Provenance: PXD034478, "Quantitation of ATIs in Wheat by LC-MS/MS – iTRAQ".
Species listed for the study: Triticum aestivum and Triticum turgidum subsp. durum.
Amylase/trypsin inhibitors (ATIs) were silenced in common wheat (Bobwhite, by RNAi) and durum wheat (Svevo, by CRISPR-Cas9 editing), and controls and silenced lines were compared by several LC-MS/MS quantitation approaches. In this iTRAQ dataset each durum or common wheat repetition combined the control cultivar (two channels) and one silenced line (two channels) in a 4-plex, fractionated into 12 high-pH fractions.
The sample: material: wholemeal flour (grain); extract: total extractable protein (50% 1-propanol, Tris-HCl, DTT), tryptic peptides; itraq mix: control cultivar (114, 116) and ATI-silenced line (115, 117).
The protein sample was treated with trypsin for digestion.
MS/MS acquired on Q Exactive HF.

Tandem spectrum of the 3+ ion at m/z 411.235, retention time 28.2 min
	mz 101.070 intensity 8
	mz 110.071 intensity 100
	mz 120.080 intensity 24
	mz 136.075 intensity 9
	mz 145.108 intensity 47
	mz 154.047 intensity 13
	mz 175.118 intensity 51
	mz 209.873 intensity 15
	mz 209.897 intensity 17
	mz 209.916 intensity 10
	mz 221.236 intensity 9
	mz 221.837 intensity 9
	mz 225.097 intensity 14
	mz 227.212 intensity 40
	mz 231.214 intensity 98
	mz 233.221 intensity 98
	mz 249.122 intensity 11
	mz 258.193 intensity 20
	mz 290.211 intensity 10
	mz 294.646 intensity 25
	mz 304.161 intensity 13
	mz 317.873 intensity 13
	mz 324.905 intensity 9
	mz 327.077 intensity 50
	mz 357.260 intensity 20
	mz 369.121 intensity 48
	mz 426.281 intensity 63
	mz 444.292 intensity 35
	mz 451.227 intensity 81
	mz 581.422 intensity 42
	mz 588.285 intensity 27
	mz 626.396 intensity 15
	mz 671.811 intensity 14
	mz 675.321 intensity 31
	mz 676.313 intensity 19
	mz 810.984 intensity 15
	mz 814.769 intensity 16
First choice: [iTRAQ4plex]-IVSISHFER (near certain)
Modifications: an iTRAQ 4-plex tag on the N-terminus; Calculated mass: 1230.6843 Da; Bond coverage: 8 of 8; Protein match: Aldehyde dehydrogenase (TRITD_4Av1G164170, A0A9R0SEM6); Organism: Triticum turgidum; Measured neutral mass: 1230.683 Da; Order not shown by the fragments: none
Identified fragments:
y1 +R 175.118
y2 +E 304.161
y3 +F 451.227
y4 +H 588.285
y4^2 294.646
y5 +S 675.321
b1 +[iTRAQ4plex]-I 258.193
b2 +V 357.260
b3 +S 444.292
b3-H2O 426.281
b5-H2O 626.396
internal-SH 225.097
immonium H 110.071
immonium F 120.080
intact tag 145.108